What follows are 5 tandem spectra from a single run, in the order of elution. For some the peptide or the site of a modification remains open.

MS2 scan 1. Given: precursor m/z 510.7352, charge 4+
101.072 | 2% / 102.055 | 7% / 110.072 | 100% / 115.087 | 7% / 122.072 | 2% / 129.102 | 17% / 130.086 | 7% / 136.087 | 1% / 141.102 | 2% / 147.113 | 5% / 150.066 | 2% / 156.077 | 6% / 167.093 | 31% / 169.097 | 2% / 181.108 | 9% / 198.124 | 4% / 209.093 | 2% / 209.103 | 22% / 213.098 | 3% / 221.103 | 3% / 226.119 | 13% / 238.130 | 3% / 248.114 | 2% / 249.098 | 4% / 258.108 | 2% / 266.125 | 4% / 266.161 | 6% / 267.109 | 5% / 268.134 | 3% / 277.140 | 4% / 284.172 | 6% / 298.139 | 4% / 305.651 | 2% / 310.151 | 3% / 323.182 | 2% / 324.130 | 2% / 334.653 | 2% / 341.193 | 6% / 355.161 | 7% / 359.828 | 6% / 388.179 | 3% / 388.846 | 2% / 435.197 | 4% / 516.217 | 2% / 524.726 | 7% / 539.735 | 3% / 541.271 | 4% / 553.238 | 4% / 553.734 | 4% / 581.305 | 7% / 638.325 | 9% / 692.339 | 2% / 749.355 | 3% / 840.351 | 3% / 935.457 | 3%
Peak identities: 147.113 y1; 284.172 y2; 581.305 y5; 935.457 y8; 209.103 b2; 310.151 b3; 277.140 b5++; 334.653 b6++; 553.238 b9++; 129.102 y1-H2O; 130.086 y1-NH3; 266.161 y2-H2O; 692.339 y6-H2O; 268.134 b5-H2O++; 181.108 a2; 141.102 int(PA-CO); 169.097 int(PA); 198.124 int(PQ-CO); 226.119 int(PQ); 249.098 int(EH-H2O); 258.108 int(QE); 267.109 int(EH); 298.139 int(EPA); 324.130 int(EH(cam)); 355.161 int(PQE); 435.197 int(PAEH); 101.072 immonium Q; 102.055 immonium E; 110.072 immonium H
What it could be:
* HATKDDNEH(cam)PQEPAEHK (prob. 30%)
* HATKDDNEHPQEPAEH(cam)K (prob. 20%)
* HATKDDNE(cam)HPQEPAEHK (prob. 10%)
* anything else (prob. 40%)
The doubt is over which residue is modified.

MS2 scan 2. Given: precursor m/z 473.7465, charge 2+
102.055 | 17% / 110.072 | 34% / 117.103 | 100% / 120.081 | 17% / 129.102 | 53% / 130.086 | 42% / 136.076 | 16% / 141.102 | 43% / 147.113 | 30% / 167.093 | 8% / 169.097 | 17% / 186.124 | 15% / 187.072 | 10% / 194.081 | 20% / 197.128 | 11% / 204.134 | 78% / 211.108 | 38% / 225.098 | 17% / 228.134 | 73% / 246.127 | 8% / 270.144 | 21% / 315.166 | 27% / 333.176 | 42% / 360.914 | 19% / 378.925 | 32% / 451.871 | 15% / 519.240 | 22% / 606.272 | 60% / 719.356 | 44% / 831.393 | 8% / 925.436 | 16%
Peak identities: 147.113 y1; 333.176 y2; 519.240 y4; 606.272 y5; 719.356 y6; 228.134 b2; 129.102 y1-H2O; 130.086 y1-NH3; 315.166 y2-H2O; 211.108 b2-NH3; 102.055 immonium E
What it could be:
* VQLSGEE(cam)K (prob. 75%)
* anything else (prob. 25%)

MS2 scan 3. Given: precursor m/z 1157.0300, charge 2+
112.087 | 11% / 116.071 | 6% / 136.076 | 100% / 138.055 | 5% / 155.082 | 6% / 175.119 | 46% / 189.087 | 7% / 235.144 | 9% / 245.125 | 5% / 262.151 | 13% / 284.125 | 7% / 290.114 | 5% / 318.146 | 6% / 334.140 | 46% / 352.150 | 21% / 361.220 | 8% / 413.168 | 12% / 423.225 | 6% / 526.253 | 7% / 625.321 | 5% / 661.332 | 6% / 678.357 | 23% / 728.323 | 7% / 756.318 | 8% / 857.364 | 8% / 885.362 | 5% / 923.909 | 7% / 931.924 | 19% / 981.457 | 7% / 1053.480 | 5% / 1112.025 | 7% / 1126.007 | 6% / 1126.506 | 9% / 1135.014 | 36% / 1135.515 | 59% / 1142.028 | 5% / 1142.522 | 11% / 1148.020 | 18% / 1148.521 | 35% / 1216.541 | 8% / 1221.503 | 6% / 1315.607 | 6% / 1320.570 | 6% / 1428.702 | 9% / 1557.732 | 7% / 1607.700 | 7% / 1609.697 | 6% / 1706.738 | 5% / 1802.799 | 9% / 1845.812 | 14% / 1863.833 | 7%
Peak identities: 175.119 y1; 262.151 y2; 361.220 y3; 678.357 y6; 1053.480 y9; 1216.541 y10; 1315.607 y11; 1428.702 y12; 1557.732 y13; 931.924 y16++; 981.457 y17++; 189.087 b2; 352.150 b3; 756.318 b7; 885.362 b8; 245.125 y2-NH3; 661.332 y6-NH3; 1845.812 y16-NH3; 334.140 b3-H2O; 728.323 a7; 857.364 a8; 1148.020 precursor-H2O++; 1148.521 precursor-NH3++; 155.082 int(PG); 318.146 int(PGY); 112.087 immonium R-NH3; 136.076 immonium Y
What it could be:
* TSYVPGEEIVYSC(cam)QPGYVSR, carrying a sodium ion in place of a proton (+21.982 Da) at an undetermined site (prob. 90%)
From protein: Beta-2-glycoprotein 1 (APOH, F6Z041)

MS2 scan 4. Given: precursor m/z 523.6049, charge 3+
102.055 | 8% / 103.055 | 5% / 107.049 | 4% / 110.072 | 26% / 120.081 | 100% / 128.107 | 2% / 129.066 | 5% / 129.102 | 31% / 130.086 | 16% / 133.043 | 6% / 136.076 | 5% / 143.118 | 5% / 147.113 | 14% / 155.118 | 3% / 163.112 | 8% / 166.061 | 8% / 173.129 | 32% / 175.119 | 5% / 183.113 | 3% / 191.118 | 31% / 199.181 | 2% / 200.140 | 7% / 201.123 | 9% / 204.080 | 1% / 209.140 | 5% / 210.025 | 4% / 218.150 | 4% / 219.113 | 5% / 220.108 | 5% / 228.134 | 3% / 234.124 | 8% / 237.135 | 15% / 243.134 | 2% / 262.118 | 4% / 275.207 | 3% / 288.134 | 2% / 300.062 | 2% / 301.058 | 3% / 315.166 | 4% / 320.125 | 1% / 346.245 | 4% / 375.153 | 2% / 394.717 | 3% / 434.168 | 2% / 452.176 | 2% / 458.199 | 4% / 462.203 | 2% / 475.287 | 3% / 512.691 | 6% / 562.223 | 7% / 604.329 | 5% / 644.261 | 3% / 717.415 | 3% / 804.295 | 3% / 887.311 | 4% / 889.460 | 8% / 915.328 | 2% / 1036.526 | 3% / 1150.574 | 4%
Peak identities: 147.113 y1; 275.207 y2; 346.245 y3; 475.287 y4; 604.329 y5; 717.415 y6; 889.460 y8; 1036.526 y9; 1150.574 y10; 219.113 b2; 129.102 y1-H2O; 130.086 y1-NH3; 288.134 b3-H2O; 191.118 a2; 173.129 int(SI-CO); 183.113 int(SI-H2O); 200.140 int(AK); 201.123 int(SI); 228.134 int(IN); 234.124 int(NF-CO); 243.134 int(IE); 262.118 int(NF); 315.166 int(SIN); 320.125 int(FGD); 434.168 int(NFGD); 102.055 immonium E; 120.081 immonium F
What it could be:
* AFSINFGDIEEAKK (prob. 99%)
Chemical formula: C71H109N17O23

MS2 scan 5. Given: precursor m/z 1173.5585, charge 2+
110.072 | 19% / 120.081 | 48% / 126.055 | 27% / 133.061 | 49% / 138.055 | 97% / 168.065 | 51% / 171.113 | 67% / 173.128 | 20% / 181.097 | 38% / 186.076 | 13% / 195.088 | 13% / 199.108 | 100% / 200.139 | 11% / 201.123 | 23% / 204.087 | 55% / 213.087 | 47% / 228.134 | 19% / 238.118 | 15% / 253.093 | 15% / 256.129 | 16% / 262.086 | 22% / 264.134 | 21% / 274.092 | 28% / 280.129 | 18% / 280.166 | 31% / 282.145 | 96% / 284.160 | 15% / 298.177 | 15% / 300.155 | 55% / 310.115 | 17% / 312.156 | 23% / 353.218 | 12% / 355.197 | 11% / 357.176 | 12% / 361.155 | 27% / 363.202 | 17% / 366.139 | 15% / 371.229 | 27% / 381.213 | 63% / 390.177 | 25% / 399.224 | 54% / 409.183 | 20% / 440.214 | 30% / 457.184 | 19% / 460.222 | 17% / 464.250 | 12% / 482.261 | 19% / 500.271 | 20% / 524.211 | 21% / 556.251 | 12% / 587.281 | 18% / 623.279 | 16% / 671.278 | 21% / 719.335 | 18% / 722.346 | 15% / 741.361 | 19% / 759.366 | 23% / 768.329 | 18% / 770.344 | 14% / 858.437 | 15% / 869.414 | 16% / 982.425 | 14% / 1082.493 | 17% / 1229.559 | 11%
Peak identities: 133.061 y1; 280.129 y2; 719.335 y6; 199.108 b2; 300.155 b3; 399.224 b4; 500.271 b5; 759.366 b7; 858.437 b8; 390.177 y3-H2O; 181.097 b2-H2O; 282.145 b3-H2O; 381.213 b4-H2O; 482.261 b5-H2O; 741.361 b7-H2O; 171.113 a2; 371.229 a4; 173.128 int(TV-CO); 195.088 int(GH); 200.139 int(VQ-CO); 201.123 int(TV); 213.087 int(PD); 228.134 int(VQ); 253.093 int(HD); 262.086 int(TC(cam)); 280.166 int(PTV-H2O); 298.177 int(PTV); 310.115 int(GHD); 312.156 int(PDV); 361.155 int(VTC(cam)); 409.183 int(DVGH); 440.214 int(PDVQ); 457.184 int(GHDF); 460.222 int(VTC(cam)V); 587.281 int(PDVQF); 110.072 immonium H; 120.081 immonium F
What it could be:
* TPTVTC(cam)VVVDVGHDFPDVQFN (prob. 90%)
Chemical formula: C104H156N26O34S

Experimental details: Sample species: Equus caballus. The sample: material: synovial fluid; extract: native (no depletion). Digestion of the proteins employed trypsin. Mass spectrometer used: Q Exactive.